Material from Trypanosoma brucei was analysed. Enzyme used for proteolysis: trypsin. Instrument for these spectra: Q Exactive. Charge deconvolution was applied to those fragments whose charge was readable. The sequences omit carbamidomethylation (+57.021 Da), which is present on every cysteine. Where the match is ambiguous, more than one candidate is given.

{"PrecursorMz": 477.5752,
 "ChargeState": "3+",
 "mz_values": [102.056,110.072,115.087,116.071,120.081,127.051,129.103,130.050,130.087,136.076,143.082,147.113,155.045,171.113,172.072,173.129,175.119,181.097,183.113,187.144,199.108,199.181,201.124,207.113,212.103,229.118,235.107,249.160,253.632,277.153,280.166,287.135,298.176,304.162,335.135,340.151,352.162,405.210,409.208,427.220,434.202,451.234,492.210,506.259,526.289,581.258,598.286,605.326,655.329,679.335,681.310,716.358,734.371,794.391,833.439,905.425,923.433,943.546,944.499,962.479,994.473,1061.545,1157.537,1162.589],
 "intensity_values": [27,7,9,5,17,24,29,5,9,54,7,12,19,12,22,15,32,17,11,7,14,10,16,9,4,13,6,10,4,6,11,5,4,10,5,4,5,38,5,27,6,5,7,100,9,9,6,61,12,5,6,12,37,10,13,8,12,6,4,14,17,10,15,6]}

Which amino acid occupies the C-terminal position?
That is arginine (R).

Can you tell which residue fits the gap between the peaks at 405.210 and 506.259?
They sit 101.049 apart, and that matches threonine (T) (residue mass 101.048).

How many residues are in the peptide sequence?
It contains 13 residues.

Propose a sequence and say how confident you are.
1. GNPTVEVEVTTER (confident, 99%)

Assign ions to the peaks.
imm E 102.056, b2-NH3 155.045, int. PT-CO 171.113, b2 172.072, int. TV-CO 173.129, y1 175.119, int. PT-H2O 181.097, int. TV-H2O 183.113, int. PT 199.108, int. TV 201.124, int. NP 212.103, int. VE 229.118, y4²⁺ 253.632, int. PTV-H2O 280.166, y2-NH3 287.135, int. PTV 298.176, y2 304.162, b4-H2O 352.162, y3 405.210, int. PTVE 427.220, b5-H2O 451.234, y4 506.259, int. PTVEV 526.289, b6-NH3 581.258, b6 598.286, y5 605.326, int. PTVEVE 655.329, b7-H2O 679.335, y6-H2O 716.358, y6 734.371, y7 833.439, y8 962.479, y9 1061.545, y10 1162.589

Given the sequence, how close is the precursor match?
Calc. m/z 477.5756, error -0.8 ppm.

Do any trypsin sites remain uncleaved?
It has none.

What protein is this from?
phosphopyruvate hydratase (Tb10.70.4740, Q38BV6), residues 16 to 28.

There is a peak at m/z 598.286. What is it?
Peak m/z 598.286 -> b6: the first 6 residues (GNPTVE), charge 1+.